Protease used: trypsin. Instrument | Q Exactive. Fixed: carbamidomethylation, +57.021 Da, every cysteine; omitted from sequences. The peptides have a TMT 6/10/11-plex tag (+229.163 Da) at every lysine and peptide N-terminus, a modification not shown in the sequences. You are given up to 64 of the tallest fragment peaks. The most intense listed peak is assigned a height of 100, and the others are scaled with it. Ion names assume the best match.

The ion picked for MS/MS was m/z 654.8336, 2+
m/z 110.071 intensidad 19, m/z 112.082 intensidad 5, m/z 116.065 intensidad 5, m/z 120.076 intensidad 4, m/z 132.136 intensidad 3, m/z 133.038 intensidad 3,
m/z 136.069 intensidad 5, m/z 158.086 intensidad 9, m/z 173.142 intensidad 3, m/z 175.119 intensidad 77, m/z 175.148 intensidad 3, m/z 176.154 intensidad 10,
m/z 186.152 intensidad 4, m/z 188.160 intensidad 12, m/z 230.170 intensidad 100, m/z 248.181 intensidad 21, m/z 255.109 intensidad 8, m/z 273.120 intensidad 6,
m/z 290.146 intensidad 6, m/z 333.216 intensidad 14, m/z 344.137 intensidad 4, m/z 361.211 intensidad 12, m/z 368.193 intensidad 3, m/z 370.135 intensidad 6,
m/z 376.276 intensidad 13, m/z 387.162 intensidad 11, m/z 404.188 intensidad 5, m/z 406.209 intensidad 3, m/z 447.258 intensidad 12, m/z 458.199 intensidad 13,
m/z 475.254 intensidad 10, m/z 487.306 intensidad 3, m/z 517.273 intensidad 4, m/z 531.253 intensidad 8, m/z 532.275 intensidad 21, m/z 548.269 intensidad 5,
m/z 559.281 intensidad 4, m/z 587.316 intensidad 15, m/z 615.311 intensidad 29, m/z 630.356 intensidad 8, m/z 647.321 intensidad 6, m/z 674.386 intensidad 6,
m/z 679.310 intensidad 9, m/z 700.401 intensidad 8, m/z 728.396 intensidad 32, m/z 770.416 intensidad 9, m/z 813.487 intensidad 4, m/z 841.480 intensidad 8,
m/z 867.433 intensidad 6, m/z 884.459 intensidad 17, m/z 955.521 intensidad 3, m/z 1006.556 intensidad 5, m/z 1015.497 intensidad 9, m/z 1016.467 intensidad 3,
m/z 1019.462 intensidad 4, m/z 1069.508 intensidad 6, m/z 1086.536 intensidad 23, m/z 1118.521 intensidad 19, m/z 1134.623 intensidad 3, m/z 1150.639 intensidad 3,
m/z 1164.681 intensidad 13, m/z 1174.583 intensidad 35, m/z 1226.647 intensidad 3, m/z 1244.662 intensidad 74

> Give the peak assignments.
175.12,y1+
290.15,y2+
404.19,y3+
517.27,y4+
630.36,y5+
361.21,b1+
475.25,b2+
532.28,b3+
679.31,b4+
273.12,y2-NH3+
387.16,y3-NH3+
770.42,y7-CH4SO+
884.46,y8-CH4SO+
615.31,b4-CH4SO+
728.40,b5-CH4SO+
841.48,b6-CH4SO+
955.52,b7-CH4SO+
333.22,a1+
447.26,a2+
230.17,tag ion

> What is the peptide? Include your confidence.
MNGM[Oxidation]LLNDR
Confidence: 0.99